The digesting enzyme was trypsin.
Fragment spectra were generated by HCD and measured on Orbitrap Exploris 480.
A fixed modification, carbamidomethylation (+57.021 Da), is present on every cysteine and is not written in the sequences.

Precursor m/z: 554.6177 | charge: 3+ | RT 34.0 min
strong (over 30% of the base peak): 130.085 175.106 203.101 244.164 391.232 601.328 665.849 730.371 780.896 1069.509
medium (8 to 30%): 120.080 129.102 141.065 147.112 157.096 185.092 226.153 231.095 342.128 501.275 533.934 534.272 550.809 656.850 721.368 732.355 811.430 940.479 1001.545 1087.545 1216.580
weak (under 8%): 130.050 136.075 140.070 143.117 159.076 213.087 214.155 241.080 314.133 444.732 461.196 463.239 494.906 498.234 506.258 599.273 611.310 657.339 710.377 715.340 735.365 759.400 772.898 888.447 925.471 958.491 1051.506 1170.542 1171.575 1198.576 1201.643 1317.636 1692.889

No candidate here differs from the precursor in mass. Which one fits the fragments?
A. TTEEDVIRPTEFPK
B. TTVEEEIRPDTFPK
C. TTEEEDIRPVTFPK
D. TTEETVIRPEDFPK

D

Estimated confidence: 99%
Identified fragments:
  120.080 immonium F
  129.102 y1-H2O
  130.085 y1-NH3
  147.112 y1
  175.106 a2
  185.092 b2-H2O
  203.101 b2
  213.087 TE-H2O internal
  226.153 y2-H2O
  231.095 TE internal
  244.164 y2
  314.133 b3-H2O
  342.128 PED internal
  391.232 y3
  444.732 y7^2
  501.275 y8^2
  506.258 y4
  550.809 y9^2
  601.328 y10^2
  656.850 y11-H2O^2
  657.339 y11-NH3^2
  665.849 y11^2
  721.368 y12-H2O^2
  730.371 y12^2
  732.355 y6
  780.896 y13^2
  888.447 y7
  1001.545 y8
  1201.643 y10